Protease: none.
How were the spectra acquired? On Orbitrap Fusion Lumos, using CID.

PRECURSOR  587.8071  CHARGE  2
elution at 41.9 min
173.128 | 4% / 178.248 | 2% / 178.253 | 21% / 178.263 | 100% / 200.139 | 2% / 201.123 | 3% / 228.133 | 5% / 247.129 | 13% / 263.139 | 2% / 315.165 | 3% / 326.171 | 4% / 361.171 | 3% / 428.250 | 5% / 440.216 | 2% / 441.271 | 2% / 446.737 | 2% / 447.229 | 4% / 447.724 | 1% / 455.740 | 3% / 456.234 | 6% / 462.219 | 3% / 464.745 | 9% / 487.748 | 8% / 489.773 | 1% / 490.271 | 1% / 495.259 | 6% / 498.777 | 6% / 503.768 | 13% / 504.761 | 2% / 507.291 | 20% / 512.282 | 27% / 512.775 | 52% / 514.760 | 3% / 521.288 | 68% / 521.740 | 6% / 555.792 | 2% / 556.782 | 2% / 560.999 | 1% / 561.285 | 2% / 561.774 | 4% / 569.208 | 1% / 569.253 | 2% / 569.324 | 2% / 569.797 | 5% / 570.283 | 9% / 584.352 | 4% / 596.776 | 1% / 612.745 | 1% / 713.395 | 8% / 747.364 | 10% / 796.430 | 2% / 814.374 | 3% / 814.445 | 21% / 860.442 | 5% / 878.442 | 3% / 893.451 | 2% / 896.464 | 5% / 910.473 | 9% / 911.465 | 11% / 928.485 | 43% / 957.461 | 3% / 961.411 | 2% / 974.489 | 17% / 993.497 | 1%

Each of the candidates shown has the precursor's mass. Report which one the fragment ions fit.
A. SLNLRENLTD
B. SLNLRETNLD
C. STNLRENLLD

Selected: B, SLNLRETNLD.

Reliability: near certain, 99%
Interpreted peaks: 173.128 = a2 | 200.139 = internal LN-CO | 201.123 = b2 | 228.133 = internal LN | 247.129 = y2 | 315.165 = b3 | 361.171 = y3 | 428.250 = b4 | 455.740 = b8-H2O++ | 456.234 = b8-NH3++ | 462.219 = y4 | 464.745 = b8++ | 487.748 = y8++ | 512.282 = b9-H2O++ | 512.775 = b9-NH3++ | 521.288 = b9++ | 584.352 = b5 | 713.395 = b6 | 747.364 = y6 | 796.430 = b7-H2O | 814.445 = b7 | 860.442 = y7 | 910.473 = b8-H2O | 911.465 = b8-NH3 | 928.485 = b8 | 957.461 = y8-NH3 | 974.489 = y8